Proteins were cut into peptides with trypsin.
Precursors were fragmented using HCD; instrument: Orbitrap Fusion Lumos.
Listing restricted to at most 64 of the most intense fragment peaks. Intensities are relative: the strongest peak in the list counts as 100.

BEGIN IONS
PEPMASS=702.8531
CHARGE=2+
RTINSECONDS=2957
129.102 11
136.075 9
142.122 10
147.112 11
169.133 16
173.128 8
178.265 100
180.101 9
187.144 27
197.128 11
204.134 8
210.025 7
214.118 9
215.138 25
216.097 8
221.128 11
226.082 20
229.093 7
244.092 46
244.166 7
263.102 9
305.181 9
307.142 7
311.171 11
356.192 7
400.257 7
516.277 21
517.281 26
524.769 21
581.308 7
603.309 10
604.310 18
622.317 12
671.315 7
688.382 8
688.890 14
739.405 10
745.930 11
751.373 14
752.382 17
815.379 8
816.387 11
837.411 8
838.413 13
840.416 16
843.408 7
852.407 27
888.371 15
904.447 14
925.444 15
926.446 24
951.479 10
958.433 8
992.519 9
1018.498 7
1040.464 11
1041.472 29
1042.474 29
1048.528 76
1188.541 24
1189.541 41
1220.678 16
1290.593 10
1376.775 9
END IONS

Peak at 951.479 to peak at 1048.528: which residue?
The residue mass of proline (P) is 97.053, which matches the gap of 97.049.

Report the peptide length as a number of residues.
Peptide length = 12 residues.

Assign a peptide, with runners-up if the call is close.
* ENLPVTEDNFVK, almost certain, 99%

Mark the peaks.
147.112: y1
622.317: y5
852.407: y7
951.479: y8
1048.528: y9
524.769: y9^2
581.308: y10^2
244.092: b2
129.102: y1-18
604.310: y5-18
226.082: b2-18
216.097: a2

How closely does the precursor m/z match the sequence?
Since the calculated m/z is 702.8539, the error works out to -1.1 ppm.

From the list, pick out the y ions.
y1, y5, y7, y8, y9 and y10.

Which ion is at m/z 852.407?
For m/z 852.407, the assignment is y7: the last 7 residues (TEDNFVK), charge 1+.